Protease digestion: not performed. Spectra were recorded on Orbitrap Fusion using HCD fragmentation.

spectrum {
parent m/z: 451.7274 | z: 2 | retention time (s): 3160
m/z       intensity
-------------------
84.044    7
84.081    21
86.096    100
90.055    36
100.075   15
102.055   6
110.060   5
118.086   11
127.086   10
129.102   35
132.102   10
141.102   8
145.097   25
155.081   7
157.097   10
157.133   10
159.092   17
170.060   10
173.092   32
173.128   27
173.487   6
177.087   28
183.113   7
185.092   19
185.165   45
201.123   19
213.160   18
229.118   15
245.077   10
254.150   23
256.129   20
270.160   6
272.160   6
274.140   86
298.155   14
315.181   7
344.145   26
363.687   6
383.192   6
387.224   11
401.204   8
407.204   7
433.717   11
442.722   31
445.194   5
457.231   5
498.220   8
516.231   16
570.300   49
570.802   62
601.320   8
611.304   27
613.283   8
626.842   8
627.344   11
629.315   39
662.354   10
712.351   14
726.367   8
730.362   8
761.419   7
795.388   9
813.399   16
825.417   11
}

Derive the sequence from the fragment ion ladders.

Precursor neutral mass is 901.440 Da (m/z 451.7274, charge state 2+).

y ladder, read from the C-terminal end, beginning with water plus a proton (19.018):
y1 90.055: +71.037 = A
y2 177.087: +87.032 = S
y3 274.140: +97.053 = P
y4 387.224: +113.084 = L/I
y? 730.362: +343.138 = an unread stretch
Going from the last y ion to the whole peptide (MH+): 172.09 = a gap (could be A + T, in either order)

Series: b; read from: N-terminus; start: a proton (1.007):
b2 173.092: +172.085 = a gap (could be A + T, in either order)
b3 272.160: +99.068 = V
b4 401.204: +129.044 = E
b5 516.231: +115.027 = D
b6 629.315: +113.084 = L/I
b7 726.367: +97.052 = P
b8 813.399: +87.032 = S
Step from the final b ion to the whole peptide (MH+ - H2O): 71.04 = A

These steps get as far as [172.085 Da]VEDLPSA, leaving the gaps open. I and L are not distinguished.

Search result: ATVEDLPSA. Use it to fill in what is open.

AT weighs 172.085, for the gap of 172.085.
The whole peptide comes to 901.439 Da, against 901.440 measured.

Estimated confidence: 99%
Matched peaks: 86.096 is Imm-L/I, 274.140 is y3, 629.315 is b6, 90.055 is y1, 173.092 is b2, 442.722 is p-H2O++, 177.087 is y2, 173.128 is internal TV-CO, 611.304 is b6-H2O, 344.145 is internal VED, 145.097 is a2, 254.150 is b3-H2O, 256.129 is y3-H2O, 201.123 is internal TV, 185.092 is internal PS, 516.231 is b5, 813.399 is b8, 229.118 is internal VE, 712.351 is y7-H2O, 387.224 is y4, 157.097 is internal PS-CO, 245.077 is internal ED, 795.388 is b8-H2O, 401.204 is b4, 613.283 is y6-H2O, 730.362 is y7, 726.367 is b7, 601.320 is a6, 498.220 is b5-H2O, 84.044 is Imm-E-H2O, 155.081 is b2-H2O, 183.113 is internal TV-H2O, 102.055 is Imm-E, 272.160 is b3, 383.192 is b4-H2O, 457.231 is internal VEDL, 445.194 is internal TVED